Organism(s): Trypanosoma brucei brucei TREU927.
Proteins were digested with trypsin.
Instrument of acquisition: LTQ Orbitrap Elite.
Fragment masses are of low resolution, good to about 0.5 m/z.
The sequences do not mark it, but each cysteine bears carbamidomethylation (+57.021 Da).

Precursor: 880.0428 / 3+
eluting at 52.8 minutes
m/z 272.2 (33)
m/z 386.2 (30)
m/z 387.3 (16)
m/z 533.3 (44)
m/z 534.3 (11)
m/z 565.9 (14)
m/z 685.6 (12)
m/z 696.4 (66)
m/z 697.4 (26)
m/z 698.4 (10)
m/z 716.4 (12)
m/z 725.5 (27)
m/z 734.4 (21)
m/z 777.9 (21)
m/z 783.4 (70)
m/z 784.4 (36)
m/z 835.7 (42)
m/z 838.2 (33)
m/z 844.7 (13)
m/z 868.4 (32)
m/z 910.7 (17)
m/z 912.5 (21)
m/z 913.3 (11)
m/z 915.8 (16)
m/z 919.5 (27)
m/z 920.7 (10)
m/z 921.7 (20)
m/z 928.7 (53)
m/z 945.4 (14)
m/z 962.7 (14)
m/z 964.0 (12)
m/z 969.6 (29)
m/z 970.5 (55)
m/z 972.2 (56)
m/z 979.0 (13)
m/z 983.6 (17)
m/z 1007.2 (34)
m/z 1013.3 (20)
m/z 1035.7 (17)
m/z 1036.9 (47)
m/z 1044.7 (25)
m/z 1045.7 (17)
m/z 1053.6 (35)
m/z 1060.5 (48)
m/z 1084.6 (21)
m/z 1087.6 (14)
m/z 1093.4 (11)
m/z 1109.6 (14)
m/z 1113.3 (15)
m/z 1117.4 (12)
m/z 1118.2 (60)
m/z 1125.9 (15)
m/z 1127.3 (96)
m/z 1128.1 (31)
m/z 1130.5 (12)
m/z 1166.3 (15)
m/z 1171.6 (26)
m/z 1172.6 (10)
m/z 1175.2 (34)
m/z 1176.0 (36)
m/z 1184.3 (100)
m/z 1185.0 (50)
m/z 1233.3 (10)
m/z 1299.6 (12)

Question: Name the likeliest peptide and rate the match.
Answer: STHAEDSPSAFSSYSDWSYFNPR (near certain)

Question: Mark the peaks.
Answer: 272.2 (y2), 386.2 (y3), 533.3 (y4), 534.3 (y4 isotope), 565.9 (b11^2+), 696.4 (y5), 697.4 (y5 isotope), 725.5 (b14-H2O^2+), 734.4 (b14^2+), 777.9 (b15^2+), 783.4 (y6), 784.4 (y6 isotope), 835.7 (b16^2+), 919.5 (b17-H2O^2+), 928.7 (b17^2+), 972.2 (b18^2+), 1053.6 (b19^2+), 1084.6 (y8), 1127.3 (b20^2+), 1130.5 (b11), 1171.6 (y9), 1172.6 (y9 isotope), 1184.3 (b21^2+)